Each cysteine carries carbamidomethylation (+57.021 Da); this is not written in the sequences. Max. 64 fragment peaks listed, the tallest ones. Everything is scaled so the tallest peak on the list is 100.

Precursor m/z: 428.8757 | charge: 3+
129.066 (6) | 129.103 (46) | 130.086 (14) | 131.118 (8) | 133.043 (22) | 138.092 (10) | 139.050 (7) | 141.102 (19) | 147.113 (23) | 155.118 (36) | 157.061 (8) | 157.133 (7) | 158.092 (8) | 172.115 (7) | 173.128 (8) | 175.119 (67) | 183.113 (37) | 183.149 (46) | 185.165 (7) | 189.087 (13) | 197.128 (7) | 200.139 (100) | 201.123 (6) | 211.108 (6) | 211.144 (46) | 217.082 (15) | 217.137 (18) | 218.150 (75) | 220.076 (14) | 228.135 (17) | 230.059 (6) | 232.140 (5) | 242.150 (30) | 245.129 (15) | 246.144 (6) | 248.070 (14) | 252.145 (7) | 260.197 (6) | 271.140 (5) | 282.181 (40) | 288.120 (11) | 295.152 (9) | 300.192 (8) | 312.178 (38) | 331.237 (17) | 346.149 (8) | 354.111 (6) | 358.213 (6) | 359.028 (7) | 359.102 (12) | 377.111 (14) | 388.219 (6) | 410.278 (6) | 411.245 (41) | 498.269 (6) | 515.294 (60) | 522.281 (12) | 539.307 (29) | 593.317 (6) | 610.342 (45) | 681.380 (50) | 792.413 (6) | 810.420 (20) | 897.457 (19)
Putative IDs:
1. NLCSEAAQVHR (prob. 99%)
Modifications: only the fixed ones
Molecular formula: C51H85N19O18S
Calculated mass: 1283.6041 Da
Bonds covered: 9 of 10
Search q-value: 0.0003
Residues the ladder does not order: N1-L2
Explained peaks: 175.119 [y1]; 312.178 [y2]; 411.245 [y3]; 539.307 [y4]; 610.342 [y5]; 681.380 [y6]; 810.420 [y7]; 897.457 [y8]; 228.135 [b2]; 158.092 [y1-NH3]; 295.152 [y2-NH3]; 522.281 [y4-NH3]; 593.317 [y5-NH3]; 792.413 [y7-H2O]; 211.108 [b2-NH3]; 200.139 [a2]; 271.140 [internal-AAQ]; 288.120 [internal-SEA]; 359.102 [internal-CSE-H2O]; 377.111 [internal-CSE]; 133.043 [imm(C(cam))]

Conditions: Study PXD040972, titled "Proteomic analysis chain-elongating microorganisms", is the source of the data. Cell pellets lysed by bead beating in TEAB/NaDOC/B-PER, TCA precipitation, reduction, alkylation, trypsin digestion, HLB SPE; nanoLC C18 (EASY-nLC 1200) with Q Exactive Plus Orbitrap, DDA top 10, label-free quantification. Experimental condition: organism: Clostridium kluyveri-dominated enrichment culture; material: cell pellet; medium: mineral medium. The protein sample was treated with trypsin for digestion. Fragmentation type: HCD.